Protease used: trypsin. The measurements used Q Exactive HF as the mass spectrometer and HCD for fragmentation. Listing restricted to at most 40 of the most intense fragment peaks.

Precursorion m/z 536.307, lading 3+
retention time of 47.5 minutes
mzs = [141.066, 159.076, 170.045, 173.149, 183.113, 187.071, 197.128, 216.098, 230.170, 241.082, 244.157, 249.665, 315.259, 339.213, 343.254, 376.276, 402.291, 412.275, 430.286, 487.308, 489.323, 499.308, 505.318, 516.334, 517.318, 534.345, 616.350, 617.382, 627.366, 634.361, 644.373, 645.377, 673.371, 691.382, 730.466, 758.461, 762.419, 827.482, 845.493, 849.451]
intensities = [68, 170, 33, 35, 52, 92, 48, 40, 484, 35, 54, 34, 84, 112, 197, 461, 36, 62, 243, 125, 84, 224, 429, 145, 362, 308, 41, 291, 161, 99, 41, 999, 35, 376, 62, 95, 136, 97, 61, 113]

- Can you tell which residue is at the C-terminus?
  K (lysine).

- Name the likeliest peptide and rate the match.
  1. (tmt)-LSSQISAGEEK(tmt) (0.99)

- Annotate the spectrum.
  376.28 y1
505.32 y2
634.36 y3
691.38 y4
762.42 y5
849.45 y6
343.25 b1
430.29 b2
517.32 b3
645.38 b4
758.46 b5
845.49 b6
487.31 y2-18
244.16 y2-18^2
616.35 y3-18
673.37 y4-18
412.28 b2-18
499.31 b3-18
627.37 b4-18
827.48 b6-18
315.26 a1
402.29 a2
489.32 a3
617.38 a4
730.47 a5
141.07 internal-SA-18
159.08 internal-SA
187.07 internal-GE
216.10 internal-SQ
230.17 whole tag

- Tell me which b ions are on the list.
  b1, b2, b3, b4, b5 and b6.

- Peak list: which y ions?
  y1, y2, y3, y4, y5 and y6.

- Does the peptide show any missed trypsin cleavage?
  Missed cleavages: none.

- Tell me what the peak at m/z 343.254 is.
  The ion b1 gives the peak at m/z 343.254; it corresponds to the first residue (L), charge 1+.